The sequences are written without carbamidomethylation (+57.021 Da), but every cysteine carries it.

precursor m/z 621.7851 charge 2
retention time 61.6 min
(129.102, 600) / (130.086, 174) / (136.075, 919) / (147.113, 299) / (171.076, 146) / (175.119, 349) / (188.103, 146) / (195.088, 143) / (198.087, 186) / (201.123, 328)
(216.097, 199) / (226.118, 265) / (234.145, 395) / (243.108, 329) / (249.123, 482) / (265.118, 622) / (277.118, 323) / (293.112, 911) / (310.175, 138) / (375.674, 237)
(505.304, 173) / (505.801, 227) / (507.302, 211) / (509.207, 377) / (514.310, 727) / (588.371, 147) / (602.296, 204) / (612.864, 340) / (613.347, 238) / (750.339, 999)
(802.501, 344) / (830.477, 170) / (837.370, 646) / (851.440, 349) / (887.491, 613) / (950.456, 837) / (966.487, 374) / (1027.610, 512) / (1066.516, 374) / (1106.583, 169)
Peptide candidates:
#1 YELSPEAYDR (fairly high, 90%)
PTMs: none
Molecular formula: C55H79N13O20
Error: -0.6 ppm
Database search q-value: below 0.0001
Precursor neutral mass: 1241.556 Da
Order taken from the database: Y1-E2, P5-D9
Peak annotations: 136.08 -> Y immonium, 175.12 -> y1, 265.12 -> a2, 293.11 -> b2, 375.67 -> y6^2, 750.34 -> y6, 837.37 -> y7, 950.46 -> y8

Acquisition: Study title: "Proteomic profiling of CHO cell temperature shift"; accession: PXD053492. Material from Cricetulus griseus was analysed. Conditions of this sample: strain: CHO-K1 (monoclonal antibody producing); material: cells; medium: SFM-II; treatment: temperature shift to 31 °C. Digest: trypsin. Note that the data were acquired on Orbitrap Eclipse with HCD fragmentation.